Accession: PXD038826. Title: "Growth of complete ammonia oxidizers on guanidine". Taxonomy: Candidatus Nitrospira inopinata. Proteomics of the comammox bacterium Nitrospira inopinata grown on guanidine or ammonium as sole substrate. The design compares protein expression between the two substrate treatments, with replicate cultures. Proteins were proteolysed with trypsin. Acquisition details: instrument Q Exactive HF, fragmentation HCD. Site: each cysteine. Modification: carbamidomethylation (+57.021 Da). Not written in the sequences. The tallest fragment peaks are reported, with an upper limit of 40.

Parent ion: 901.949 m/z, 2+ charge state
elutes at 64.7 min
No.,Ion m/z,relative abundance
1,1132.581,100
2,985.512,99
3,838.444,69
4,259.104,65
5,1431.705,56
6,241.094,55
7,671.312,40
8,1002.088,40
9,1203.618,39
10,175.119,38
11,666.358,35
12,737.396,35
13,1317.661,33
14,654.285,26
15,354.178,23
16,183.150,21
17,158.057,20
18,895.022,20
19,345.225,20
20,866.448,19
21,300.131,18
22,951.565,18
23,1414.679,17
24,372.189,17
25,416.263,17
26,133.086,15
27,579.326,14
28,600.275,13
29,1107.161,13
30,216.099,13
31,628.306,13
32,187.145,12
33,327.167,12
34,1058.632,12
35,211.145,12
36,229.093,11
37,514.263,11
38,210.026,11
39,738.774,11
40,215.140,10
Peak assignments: 175.119 = y1; 345.225 = y3; 416.263 = y4; 579.326 = y5; 666.358 = y6; 737.396 = y7; 838.444 = y8; 985.512 = y9; 1132.581 = y10; 1203.618 = y11; 1317.661 = y12; 1431.705 = y13; 158.057 = b1; 259.104 = b2; 372.189 = b3; 600.275 = b5; 671.312 = b6; 1414.679 = y13-NH3; 241.094 = b2-H2O; 354.178 = b3-H2O; 654.285 = b6-NH3; 187.145 = int TL-CO; 215.140 = int TL; 229.093 = int NN; 300.131 = int NNA
Possible identities:
1. [Carbamyl]-NTLNNAFFTASYAGLR | good, 90%
Modified residues: carbamylation on the N-terminus
Calculated mass: 1801.8747 Da
Bonds covered: 14 of 15
Species: Candidatus Nitrospira
Precursor neutral mass: 1801.883 Da